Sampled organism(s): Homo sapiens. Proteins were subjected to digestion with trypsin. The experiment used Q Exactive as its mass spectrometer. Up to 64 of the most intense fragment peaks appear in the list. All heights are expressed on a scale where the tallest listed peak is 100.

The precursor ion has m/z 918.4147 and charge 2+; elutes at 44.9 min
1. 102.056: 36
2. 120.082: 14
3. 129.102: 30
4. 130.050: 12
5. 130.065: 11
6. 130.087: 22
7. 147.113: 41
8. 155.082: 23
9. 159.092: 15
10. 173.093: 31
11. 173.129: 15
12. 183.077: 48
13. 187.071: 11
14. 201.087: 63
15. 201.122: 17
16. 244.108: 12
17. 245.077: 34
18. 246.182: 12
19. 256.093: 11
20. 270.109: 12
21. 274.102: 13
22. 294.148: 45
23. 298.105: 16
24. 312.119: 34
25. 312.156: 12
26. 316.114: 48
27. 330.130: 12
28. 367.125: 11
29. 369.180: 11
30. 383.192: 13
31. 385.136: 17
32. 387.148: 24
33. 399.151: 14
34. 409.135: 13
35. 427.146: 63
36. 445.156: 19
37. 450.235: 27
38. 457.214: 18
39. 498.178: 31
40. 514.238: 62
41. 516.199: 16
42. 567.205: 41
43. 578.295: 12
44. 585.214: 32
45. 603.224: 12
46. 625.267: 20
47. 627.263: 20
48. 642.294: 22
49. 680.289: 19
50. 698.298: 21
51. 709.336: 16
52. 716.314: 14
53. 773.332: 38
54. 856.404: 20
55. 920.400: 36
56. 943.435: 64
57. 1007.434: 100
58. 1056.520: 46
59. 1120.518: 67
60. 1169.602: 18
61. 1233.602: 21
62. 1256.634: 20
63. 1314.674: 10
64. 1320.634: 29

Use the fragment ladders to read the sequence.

The 2+ precursor at m/z 918.4147 corresponds to a neutral mass of 1834.815 Da.

y ladder from the C-terminus, baseline water + proton = 19.018:
y1 147.113: +128.095 = K
y2 294.148: +147.035 = M(+15.99)
y3 457.214: +163.066 = Y
y4 514.238: +57.024 = G
y5 642.294: +128.056 = Q
y6 773.332: +131.038 = M
y7 920.400: +147.068 = F
y8 1007.434: +87.034 = S
y9 1120.518: +113.084 = L/I
y10 1233.602: +113.084 = L/I
y11 1320.634: +87.032 = S
The whole peptide (MH+) lies 515.19 above the last y ion, matching a gap (residues unknown)

Reading from the N-terminal end, the b series starts at a proton (1.007):
b2 201.087: +200.080 = a mass that would fit A + E
b3 330.130: +129.043 = E
b4 445.156: +115.026 = D
b5 516.199: +71.043 = A
b6 603.224: +87.025 = S
b7 716.314: +113.090 = L/I

Combined: [200.080]EDASLLSFMQGYM(+15.99)K. These steps give only the mass of each gap. I and L are not distinguished.

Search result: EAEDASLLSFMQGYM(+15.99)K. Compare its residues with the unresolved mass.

Gap 200.080 -> EA (200.080)
The peptide's calculated mass is 1834.812 Da.

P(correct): 0.99
Explained peaks: y8 (1007.43), y9 (1120.52), y8-64 (943.44), b4-18 (427.15), b2 (201.09), y4 (514.24), AED internal (316.11), b2-18 (183.08), y9-64 (1056.52), y2 (294.15), y1 (147.11), y6 (773.33), y7 (920.40), a1 (102.06), b3-18 (312.12), ED internal (245.08), b6-18 (585.21), a2 (173.09), y1-18 (129.10), y11 (1320.63), y4-64 (450.24), AEDA internal (387.15), y5 (642.29), y1-17 (130.09), b7-18 (698.30), y10 (1233.60), y7-64 (856.40), y11-64 (1256.63), y5-17 (625.27), b4 (445.16), y10-64 (1169.60), y3 (457.21), SL internal (201.12), y6-64 (709.34), b5 (516.20), AED-18 internal (298.11), SL-28 internal (173.13), b7 (716.31), imm(F) (120.08), DAS internal (274.10), b6 (603.22), b3 (330.13), y5-64 (578.30), DAS-18 internal (256.09), DA internal (187.07)